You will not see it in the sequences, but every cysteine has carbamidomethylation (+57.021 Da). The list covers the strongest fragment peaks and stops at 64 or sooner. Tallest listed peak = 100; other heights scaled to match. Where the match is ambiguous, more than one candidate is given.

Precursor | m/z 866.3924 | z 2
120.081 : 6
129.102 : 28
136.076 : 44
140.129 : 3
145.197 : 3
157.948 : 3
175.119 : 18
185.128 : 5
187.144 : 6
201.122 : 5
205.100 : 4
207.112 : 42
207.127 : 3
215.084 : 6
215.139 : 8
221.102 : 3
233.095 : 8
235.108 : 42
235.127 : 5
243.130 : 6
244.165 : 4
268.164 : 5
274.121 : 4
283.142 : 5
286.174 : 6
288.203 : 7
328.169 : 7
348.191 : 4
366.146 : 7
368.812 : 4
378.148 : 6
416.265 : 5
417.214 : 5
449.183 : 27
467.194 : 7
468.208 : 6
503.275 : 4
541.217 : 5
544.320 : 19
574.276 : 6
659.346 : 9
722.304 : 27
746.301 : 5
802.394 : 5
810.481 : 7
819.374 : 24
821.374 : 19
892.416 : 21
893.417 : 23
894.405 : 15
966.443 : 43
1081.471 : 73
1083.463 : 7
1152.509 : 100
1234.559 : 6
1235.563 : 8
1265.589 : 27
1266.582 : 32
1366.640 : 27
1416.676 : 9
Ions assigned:
  120.081 immonium F
  136.076 immonium Y
  175.119 y1
  185.128 internal-LA
  187.144 internal-TL-CO
  205.100 internal-MT-CO
  207.112 a2
  215.084 internal-MT-H2O
  215.139 internal-TL
  233.095 internal-MT
  235.108 b2
  268.164 internal-TLA-H2O
  286.174 internal-TLA
  288.203 y2
  366.146 b3
  416.265 y3
  417.214 internal-MTLA
  449.183 b4-H2O
  467.194 b4
  544.320 y4
  659.346 y5
  819.374 y6
  966.443 y7
  1081.471 y8
  1152.509 y9
  1265.589 y10
  1266.582 y10 iso1
  1366.640 y11
Candidate sequences:
#1 AYMTLADFCDQQLR: 99%
Modified residues: only the fixed ones
Elemental formula: C74H114N20O24S2
Mass error: -3.1 ppm
Cleavages seen: 12 of 13
Organism: Homo sapiens
Order taken from the database: A1-Y2

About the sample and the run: The biological material was derived from Homo sapiens. Conditions of this sample: strain: K562; treatment: none (nuclear proteome); extract: nuclear extract, FASP digest; method: label-free, SAX fractionation; fraction: SAX pH 5. Peptides were fragmented with HCD.